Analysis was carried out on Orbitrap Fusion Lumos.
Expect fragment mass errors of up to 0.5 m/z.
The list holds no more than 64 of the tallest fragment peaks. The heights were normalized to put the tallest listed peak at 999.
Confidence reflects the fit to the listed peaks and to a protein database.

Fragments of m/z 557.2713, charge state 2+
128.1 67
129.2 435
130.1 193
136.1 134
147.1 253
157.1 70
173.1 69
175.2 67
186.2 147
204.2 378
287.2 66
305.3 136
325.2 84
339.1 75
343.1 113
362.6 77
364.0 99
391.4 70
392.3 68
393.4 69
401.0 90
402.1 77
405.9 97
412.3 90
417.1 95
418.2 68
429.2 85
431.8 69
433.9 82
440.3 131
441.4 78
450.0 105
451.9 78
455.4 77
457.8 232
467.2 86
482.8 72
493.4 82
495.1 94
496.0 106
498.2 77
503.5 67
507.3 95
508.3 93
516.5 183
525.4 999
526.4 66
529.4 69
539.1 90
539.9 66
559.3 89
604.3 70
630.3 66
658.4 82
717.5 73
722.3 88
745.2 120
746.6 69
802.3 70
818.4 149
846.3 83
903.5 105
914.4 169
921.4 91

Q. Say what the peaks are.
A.
147.1	y1+ +K
204.2	y2+ +G
305.3	y3+ +T
325.2	b3+ +RPA
412.3	b4+ +S
559.3	b5+ +M(+15.99)
722.3	b6+ +Y
186.2	y2-H2O+
287.2	y3-H2O+
129.2	a1+
136.1	Imm-Y

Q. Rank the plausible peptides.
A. RPASM(+15.99)YSTGK
Certainty: 99%

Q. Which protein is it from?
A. Tripartite motif-containing protein 2 (Trim2, Q9ESN6), residues 453 to 462.